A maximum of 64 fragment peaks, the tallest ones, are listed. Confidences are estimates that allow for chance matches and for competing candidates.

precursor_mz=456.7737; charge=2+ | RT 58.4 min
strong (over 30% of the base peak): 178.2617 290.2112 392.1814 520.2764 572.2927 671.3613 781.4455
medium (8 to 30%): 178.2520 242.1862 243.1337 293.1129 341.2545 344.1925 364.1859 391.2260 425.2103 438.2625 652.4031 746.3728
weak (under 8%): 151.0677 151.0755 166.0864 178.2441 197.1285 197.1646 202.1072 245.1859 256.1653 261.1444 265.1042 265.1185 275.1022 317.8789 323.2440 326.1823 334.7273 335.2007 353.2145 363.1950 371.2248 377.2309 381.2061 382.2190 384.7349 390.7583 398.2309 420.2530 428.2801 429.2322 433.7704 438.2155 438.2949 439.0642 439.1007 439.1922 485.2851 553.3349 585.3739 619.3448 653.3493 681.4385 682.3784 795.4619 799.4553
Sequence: IKVPDVEL, probability 99%
Theoretical neutral mass: 911.5328 Da
Cleavages seen: 6 of 7
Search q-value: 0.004
Organism: Homo sapiens
Stretches of unproven order: P4-D5
Labelled peaks: 261.1444: y2+ | 572.2927: y5+ | 671.3613: y6+ | 799.4553: y7+ | 242.1862: b2+ | 341.2545: b3+ | 553.3349: b5+ | 652.4031: b6+ | 781.4455: b7+ | 391.2260: b7++ | 243.1337: y2-H2O+ | 653.3493: y6-H2O+ | 323.2440: b3-H2O+ | 382.2190: b7-H2O++

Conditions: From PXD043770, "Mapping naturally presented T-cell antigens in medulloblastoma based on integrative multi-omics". The specimen is from Homo sapiens. Conditions of this sample: material: brain tumor tissue; clinical group: medulloblastoma; extract: HLA class I immunoprecipitation (W6/32). Data were acquired on peptides that had not been treated with a protease. Spectra from Orbitrap Fusion Lumos, fragmentation method CID.